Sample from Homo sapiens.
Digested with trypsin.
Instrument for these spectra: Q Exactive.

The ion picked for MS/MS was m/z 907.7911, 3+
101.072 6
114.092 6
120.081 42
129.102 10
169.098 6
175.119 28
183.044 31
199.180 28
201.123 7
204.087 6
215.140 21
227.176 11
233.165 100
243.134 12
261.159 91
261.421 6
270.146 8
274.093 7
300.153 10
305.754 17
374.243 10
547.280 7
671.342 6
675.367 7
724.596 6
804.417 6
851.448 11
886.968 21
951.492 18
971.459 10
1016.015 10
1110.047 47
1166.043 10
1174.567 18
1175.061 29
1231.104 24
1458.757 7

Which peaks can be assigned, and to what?
120.081: imm F, 175.119: y1, 199.180: internal II-CO, 215.140: internal IE-CO, 227.176: internal II, 233.165: a2, 243.134: internal IE, 261.159: b2, 300.153: internal IEG, 374.243: b3, 547.280: y4, 675.367: y5, 804.417: y6, 851.448: y15^2+, 886.968: y16^2+, 951.492: y17^2+, 1016.015: y18^2+, 1110.047: y20^2+, 1166.043: y21-NH3^2+, 1174.567: y21^2+, 1175.061: y21^2+ isotope, 1231.104: y22^2+, 1458.757: y12

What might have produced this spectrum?
FIIEGMEEAGSVALEELVEKEKDR
P(correct): 0.99
Competing matches: none close

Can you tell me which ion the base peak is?
The signal at m/z 233.165 corresponds to a2, namely the first 2 residues (FI), charge 1+, minus CO.

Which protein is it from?
Beta-Ala-His dipeptidase (CNDP1, Q96KN2), residues 193 to 216.

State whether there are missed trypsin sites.
Cleavage was missed after K20 and K22, for a total of 2.